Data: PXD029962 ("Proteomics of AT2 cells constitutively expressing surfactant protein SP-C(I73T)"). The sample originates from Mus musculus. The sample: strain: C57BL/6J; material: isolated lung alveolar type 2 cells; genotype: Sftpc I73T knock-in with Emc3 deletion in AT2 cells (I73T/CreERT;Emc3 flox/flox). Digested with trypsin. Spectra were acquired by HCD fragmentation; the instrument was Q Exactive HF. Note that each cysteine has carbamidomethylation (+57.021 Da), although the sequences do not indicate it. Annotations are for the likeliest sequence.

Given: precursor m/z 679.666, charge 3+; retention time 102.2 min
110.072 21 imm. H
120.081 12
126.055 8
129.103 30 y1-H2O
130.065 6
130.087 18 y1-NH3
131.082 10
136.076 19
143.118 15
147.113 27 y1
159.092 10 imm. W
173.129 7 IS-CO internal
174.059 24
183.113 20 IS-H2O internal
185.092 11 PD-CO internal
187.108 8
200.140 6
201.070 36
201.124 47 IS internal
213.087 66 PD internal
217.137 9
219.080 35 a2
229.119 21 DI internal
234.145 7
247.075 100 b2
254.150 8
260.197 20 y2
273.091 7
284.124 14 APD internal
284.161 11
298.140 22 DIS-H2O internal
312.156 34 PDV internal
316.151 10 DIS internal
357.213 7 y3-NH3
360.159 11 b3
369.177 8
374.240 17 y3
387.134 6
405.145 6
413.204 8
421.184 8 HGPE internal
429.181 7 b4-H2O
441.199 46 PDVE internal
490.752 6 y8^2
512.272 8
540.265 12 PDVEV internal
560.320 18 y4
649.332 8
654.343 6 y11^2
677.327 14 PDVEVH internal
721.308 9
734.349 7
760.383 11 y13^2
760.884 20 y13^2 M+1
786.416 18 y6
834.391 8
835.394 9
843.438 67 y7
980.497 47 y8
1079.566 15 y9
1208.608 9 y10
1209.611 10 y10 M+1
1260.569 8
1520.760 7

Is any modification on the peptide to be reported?
No modification to report.

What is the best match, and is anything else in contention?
{"MDISAPDVEVHGPEWNLK": "99%"}

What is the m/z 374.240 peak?
Ion: y3. m/z: 374.240. Corresponds to the last 3 residues (NLK), charge 1+.

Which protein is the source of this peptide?
AHNAK nucleoprotein (Ahnak, E9Q616), residues 616 to 633.

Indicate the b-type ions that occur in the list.
b2 and b3.

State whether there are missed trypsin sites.
No, none.